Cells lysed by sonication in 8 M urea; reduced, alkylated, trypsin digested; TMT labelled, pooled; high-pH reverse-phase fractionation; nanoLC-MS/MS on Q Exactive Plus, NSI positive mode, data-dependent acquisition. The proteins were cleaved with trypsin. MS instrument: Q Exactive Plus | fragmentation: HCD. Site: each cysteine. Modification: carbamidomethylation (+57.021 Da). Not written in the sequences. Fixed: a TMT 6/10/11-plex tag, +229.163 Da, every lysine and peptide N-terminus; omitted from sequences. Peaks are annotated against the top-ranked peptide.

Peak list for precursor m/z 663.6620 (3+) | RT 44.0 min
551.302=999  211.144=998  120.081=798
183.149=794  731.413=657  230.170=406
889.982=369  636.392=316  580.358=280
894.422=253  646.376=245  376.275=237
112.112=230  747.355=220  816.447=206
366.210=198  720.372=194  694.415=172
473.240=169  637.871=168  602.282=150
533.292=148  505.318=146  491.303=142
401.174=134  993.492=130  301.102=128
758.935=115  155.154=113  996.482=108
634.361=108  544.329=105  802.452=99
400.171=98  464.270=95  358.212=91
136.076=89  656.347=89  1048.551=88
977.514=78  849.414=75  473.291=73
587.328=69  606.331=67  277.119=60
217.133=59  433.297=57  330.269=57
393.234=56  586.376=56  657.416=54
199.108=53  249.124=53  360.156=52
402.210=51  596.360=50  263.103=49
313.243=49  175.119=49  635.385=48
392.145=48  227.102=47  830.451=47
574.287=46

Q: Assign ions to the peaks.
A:
491.303,y2 +KD
606.331,y3 +D
720.372,y4 +N
849.414,y5 +E
996.482,y6 +F
587.328,b3 +LDE
747.355,b4 +C
894.422,b5 +F
993.492,b6 +V
473.291,y2-H2O
120.081,Imm-F
230.170,whole tag

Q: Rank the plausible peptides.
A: LDECFVFENDKD
Confidence: 99%
Runners-up: nothing close